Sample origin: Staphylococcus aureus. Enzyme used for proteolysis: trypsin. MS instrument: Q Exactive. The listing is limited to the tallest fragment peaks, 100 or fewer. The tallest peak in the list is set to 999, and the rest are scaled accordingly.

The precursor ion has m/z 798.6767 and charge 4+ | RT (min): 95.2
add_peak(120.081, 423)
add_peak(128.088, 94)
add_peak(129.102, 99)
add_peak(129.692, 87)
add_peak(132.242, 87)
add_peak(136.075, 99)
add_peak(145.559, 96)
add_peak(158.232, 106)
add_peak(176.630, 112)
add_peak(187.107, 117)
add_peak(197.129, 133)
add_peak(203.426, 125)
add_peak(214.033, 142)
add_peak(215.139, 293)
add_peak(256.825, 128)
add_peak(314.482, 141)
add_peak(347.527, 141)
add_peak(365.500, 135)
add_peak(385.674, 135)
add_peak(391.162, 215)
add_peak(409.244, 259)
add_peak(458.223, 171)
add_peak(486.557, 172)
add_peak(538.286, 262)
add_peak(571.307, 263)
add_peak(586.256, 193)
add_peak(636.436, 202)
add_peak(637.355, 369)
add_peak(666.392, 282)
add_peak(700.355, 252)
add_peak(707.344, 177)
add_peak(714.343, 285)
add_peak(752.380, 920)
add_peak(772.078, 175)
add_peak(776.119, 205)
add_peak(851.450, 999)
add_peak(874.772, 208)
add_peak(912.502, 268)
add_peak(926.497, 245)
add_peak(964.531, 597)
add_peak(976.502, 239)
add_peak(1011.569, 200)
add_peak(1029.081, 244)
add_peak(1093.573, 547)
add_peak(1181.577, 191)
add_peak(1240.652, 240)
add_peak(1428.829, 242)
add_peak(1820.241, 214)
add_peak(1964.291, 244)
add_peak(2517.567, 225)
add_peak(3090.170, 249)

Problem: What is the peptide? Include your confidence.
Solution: ITEQVEVIVKPIMEDLNFELVDVEYVK
P(correct): 0.99
Other contenders: none found

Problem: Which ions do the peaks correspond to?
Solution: 409.244 = y3 | 538.286 = y4 | 637.355 = y5 | 752.380 = y6 | 851.450 = y7 | 964.531 = y8 | 1093.573 = y9 | 1240.652 = y10 | 215.139 = b2 | 571.307 = b5 | 700.355 = b6 | 912.502 = b8 | 1011.569 = b9 | 129.102 = y1-18 | 197.129 = b2-18 | 666.392 = b12-18(2+) | 391.162 = int NFE | 458.223 = int TEQV | 586.256 = int PIMED | 120.081 = Imm-F | 136.075 = Imm-Y

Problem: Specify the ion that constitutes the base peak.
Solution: m/z 851.450 is y7: the last 7 residues (VDVEYVK), charge 1+.